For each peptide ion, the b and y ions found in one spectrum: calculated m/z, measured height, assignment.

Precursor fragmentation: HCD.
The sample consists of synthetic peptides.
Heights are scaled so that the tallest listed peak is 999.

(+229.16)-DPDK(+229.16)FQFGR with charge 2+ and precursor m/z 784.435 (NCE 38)
175.119 330 (y1) / 232.140 90 (y2)
345.197 999 (b1) / 379.209 110 (y3)
442.250 30 (b2) / 457.771 40 (b4++)
506.301 420 (y6++) / 507.267 50 (y4)
531.305 30 (b5++) / 557.277 350 (b3)
563.814 30 (y7++) / 595.335 110 (b6++)
612.340 919 (y8++) / 654.336 80 (y5)
668.869 30 (b7++) / 697.379 30 (b8++)
914.535 30 (b4) / 1011.594 240 (y6)
1223.673 360 (y8)

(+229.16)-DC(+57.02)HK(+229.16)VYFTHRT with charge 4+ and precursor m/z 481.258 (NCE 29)
120.066 20 (y1) / 207.116 10 (y3++)
257.640 30 (y4++) / 276.167 10 (y2)
321.647 320 (b3++) / 331.174 40 (y5++)
333.853 999 (b4+++) / 345.197 260 (b1)
366.876 659 (b5+++) / 412.706 60 (y6++)
413.226 100 (y3) / 421.230 210 (b6+++)
462.240 30 (y7++) / 470.253 60 (b7+++)
473.268 20 (y9+++) / 500.276 310 (b4++)
505.228 70 (b2) / 514.273 240 (y4)
526.612 90 (y10+++) / 549.810 170 (b5++)
631.342 70 (b6++) / 640.869 140 (y8++)
661.342 350 (y5) / 704.876 30 (b7++)
824.405 320 (y6) / 923.473 100 (y7)

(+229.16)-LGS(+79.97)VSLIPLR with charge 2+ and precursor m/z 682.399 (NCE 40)
175.119 999 (y1) / 288.203 40 (y2)
343.254 370 (b1) / 385.256 759 (y3)
400.276 220 (b2) / 498.340 190 (y4)
611.424 100 (y5) / 698.456 180 (y6)
753.375 30 (b5) / 797.524 200 (y7)
979.543 40 (b7)

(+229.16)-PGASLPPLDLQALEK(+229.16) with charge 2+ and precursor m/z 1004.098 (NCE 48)
327.223 20 (b1) / 376.276 380 (y1)
384.244 450 (b2) / 455.282 819 (b3)
505.318 160 (y2) / 523.308 20 (y7++)
542.314 999 (b4) / 618.402 90 (y3)
655.398 250 (b5) / 689.440 90 (y4)
752.450 20 (b6) / 817.498 20 (y5)
930.582 30 (y6) / 1045.609 10 (y7)
1077.614 20 (b9) / 1255.746 10 (y9)